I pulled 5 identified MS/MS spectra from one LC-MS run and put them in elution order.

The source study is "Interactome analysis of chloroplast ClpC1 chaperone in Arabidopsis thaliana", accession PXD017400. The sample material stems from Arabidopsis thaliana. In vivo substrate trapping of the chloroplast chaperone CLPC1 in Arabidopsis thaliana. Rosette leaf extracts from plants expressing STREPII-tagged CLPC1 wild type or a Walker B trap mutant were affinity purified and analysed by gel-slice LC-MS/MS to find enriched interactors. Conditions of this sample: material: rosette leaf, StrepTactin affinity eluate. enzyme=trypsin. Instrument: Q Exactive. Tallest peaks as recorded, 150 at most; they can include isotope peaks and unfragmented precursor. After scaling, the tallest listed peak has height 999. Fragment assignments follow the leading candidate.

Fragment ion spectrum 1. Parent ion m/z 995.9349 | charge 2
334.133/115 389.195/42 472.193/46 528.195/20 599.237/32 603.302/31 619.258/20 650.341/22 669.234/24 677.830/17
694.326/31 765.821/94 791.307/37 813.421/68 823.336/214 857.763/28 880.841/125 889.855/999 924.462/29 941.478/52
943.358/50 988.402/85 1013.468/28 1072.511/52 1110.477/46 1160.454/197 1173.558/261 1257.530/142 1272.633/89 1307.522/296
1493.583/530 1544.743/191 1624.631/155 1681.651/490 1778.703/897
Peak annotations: 619.258 internal PGMGEF, 669.234 y6, 889.855 y16++, 988.402 y8, 1160.454 y10, 1307.522 y11, 1493.583 y13, 1624.631 y14, 1681.651 y15, 1778.703 y16
Suggested sequence: VIPGMGEFGDRYFGTDDD, 90%

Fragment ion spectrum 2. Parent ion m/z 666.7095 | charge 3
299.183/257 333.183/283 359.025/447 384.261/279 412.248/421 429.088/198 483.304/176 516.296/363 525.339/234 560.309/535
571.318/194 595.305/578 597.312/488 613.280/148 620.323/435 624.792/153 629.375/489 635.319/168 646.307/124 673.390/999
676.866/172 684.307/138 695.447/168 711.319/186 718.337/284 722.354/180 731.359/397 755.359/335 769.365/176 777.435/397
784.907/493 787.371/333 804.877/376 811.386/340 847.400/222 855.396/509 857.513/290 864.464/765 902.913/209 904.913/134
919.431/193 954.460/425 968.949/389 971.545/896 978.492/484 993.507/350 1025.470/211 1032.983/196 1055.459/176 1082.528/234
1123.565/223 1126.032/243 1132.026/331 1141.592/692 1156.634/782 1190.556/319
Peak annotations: 333.183 y3, 384.261 a5, 412.248 b5, 525.339 b6, 560.309 y5, 673.390 y6, 695.447 b8, 857.513 y8, 971.545 y9, 1141.592 b12, 1156.634 y11
Suggested sequence: IGLAGLAVM(ox)GQNLALNIADK, 90%

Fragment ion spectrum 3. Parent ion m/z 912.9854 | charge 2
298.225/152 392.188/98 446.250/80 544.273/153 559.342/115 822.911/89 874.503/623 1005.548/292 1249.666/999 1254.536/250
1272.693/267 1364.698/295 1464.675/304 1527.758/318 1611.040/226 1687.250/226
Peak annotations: 544.273 internal PFALD, 559.342 y5, 874.503 y8, 1005.548 y9, 1249.666 y11, 1364.698 y12, 1527.758 y13
Suggested sequence: ALIYDPFMPFALDIAK, 90%

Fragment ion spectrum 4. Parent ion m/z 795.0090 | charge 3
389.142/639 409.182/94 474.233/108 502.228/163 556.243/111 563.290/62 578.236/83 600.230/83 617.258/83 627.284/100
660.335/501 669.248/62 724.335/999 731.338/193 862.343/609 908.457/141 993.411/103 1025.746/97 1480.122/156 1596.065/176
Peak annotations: 389.142 b3, 409.182 y3, 474.233 a4, 502.228 b4, 556.243 y4, 600.230 b5-NH3, 617.258 b5, 627.284 y5, 660.335 y6-CH4SO, 724.335 y6, 862.343 b7, 908.457 y8
Suggested sequence: (pyro)-QYNLDNMMDGFYIAPAFM(ox)DK, 90%

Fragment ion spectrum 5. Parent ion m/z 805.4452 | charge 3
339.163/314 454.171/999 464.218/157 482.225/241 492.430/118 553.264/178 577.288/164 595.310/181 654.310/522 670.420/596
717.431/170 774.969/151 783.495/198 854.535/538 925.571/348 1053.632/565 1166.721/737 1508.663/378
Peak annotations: 339.163 b3, 482.225 internal PDPAT, 553.264 b5, 595.310 internal PDPATI, 654.310 b6, 670.420 y6, 717.431 y14-H2O++, 774.969 y15++, 783.495 y7, 854.535 y8, 925.571 y9, 1053.632 y10, 1166.721 y11
Suggested sequence: (pyro)-QNLDVTPDPATIIQAALPAILEK, 90%